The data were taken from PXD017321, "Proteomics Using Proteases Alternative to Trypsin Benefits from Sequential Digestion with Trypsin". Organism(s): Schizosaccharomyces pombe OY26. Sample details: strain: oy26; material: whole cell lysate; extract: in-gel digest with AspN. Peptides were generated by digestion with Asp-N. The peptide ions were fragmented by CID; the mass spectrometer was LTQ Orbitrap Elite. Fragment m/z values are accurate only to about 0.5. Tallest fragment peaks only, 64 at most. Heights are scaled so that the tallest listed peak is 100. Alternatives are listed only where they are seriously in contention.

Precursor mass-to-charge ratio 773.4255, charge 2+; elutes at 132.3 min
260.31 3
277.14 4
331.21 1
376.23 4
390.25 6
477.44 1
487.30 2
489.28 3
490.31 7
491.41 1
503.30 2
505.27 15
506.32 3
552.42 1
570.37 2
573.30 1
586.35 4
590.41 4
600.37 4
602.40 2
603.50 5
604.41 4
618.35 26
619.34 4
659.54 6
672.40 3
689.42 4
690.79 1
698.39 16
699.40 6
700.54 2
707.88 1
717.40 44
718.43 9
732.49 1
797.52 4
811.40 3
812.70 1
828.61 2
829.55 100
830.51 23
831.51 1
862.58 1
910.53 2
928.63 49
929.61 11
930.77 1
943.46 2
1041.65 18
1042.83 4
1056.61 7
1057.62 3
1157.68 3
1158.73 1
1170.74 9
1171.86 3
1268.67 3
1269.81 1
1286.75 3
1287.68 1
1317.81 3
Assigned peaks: 260.31 -> y2 +KL | 490.31 -> y4 +TE | 603.50 -> y5 +L | 829.55 -> y7 +PE | 928.63 -> y8 +V | 1041.65 -> y9 +I | 1170.74 -> y10 +E | 1317.81 -> y11 +F | 659.54 -> y11++ | 376.23 -> b3 +DLF | 505.27 -> b4 +E | 618.35 -> b5 +I | 717.40 -> b6 +V | 943.46 -> b8 +PE | 1056.61 -> b9 +L | 1157.68 -> b10 +T | 1286.75 -> b11 +E | 586.35 -> y5-NH3 | 487.30 -> b4-H2O | 600.37 -> b5-H2O | 1268.67 -> b11-H2O | 590.41 -> a5 | 689.42 -> a6 | 491.41 -> y4 M+1 | 506.32 -> b4 M+1 | 619.34 -> b5 M+1 | 718.43 -> b6 M+1 | 830.51 -> y7 M+1 | 929.61 -> y8 M+1 | 1042.83 -> y9 M+1 | 1057.62 -> b9 M+1 | 1158.73 -> b10 M+1 | 1171.86 -> y10 M+1 | 1269.81 -> b11-H2O M+1 | 1287.68 -> b11 M+1
First choice: DLFEIVPELTEKL, confident
Modifications: none
Elemental formula: C72H116N14O23
Monoisotopic mass: 1544.8338 Da
Precursor mass error: +1.7 ppm
Cleavages seen: 9 of 12
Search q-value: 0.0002
Protein match: Probable electron transfer flavoprotein subunit alpha, mitochondrial (SPAC27D7.06, P78790)
Protein positions: 329-341
Measured neutral mass: 1544.836 Da